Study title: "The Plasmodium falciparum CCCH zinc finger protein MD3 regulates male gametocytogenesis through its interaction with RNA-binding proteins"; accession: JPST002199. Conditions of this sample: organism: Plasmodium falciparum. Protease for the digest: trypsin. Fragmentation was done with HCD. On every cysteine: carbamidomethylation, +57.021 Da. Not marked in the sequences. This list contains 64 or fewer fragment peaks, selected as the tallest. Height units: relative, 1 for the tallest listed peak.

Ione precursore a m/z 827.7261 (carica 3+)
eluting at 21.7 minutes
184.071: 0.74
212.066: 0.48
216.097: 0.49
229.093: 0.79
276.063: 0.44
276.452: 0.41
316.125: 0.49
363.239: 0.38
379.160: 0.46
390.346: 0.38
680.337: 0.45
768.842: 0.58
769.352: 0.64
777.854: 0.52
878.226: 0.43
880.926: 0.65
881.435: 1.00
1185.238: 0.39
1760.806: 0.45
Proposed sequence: NNSQYISTNVENENLNKNEQK picked at isotope +1 (confidence 60%)
Observed mass: 2480.156 Da (M+1 peak)
Peak annotations: 881.435 [y15++ isotope], 229.093 [b2+], 880.926 [y15++], 316.125 [b3+], 212.066 [b2-NH3+], 379.160 [int SQY], 680.337 [y11++]